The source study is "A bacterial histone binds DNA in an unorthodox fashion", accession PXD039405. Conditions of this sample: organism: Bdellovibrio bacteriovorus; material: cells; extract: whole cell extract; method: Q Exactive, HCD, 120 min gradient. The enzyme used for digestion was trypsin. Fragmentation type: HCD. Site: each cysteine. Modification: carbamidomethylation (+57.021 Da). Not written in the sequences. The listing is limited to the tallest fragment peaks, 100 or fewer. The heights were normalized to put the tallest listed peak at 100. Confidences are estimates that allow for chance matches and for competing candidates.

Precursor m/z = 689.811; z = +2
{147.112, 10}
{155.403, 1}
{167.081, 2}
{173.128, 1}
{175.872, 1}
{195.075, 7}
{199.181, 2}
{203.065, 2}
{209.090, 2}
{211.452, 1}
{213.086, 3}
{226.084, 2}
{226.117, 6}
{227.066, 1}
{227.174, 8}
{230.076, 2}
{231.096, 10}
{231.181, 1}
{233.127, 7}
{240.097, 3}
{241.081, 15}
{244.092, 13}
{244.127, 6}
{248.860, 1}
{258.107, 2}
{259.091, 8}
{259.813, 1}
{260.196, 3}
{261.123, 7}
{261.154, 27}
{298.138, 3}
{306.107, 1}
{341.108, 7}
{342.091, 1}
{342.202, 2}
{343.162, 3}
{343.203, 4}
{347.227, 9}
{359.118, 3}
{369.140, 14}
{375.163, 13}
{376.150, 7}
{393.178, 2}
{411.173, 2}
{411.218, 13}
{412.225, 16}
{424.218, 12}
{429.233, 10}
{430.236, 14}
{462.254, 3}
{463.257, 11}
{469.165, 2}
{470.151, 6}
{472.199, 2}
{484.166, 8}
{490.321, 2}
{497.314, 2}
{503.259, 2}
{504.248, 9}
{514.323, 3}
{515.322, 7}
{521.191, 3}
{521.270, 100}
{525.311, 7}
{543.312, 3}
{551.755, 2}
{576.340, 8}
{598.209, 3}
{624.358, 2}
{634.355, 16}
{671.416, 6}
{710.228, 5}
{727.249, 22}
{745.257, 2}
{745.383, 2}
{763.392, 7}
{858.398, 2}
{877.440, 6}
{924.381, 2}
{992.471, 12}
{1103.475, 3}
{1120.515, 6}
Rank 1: EEQDNELPYNK (prob. 99%)
Modified residues: none
Chemical formula: C58H87N15O24
Calculated mass: 1377.6048 Da
Explained intensity: 63%
Cleavages seen: 9 of 10
Neutral mass: 1377.607 Da
Residues whose order the peaks leave open: none
Peak assignments: 147.112 y(1), 230.076 internal DN, 231.096 a(2), 233.127 internal PY-CO, 240.097 internal EQ-H2O, 241.081 b(2)-H2O, 244.092 internal QD, 244.127 y(2)-NH3, 258.107 internal EQ, 259.091 b(2), 261.123 internal PY, 261.154 y(2), 341.108 internal DNE-H2O, 359.118 internal DNE, 369.140 b(3)-H2O, 375.163 internal PYN, 424.218 y(3), 472.199 internal DNEL, 484.166 b(4)-H2O, 503.259 y(4)-H2O, 504.248 y(4)-NH3, 521.270 y(4), 551.755 y(9)-H2O 2+, 598.209 b(5)-H2O, 634.355 y(5), 727.249 b(6)-H2O, 745.257 b(6), 745.383 y(6)-H2O, 763.392 y(6), 877.440 y(7), 992.471 y(8), 1120.515 y(9)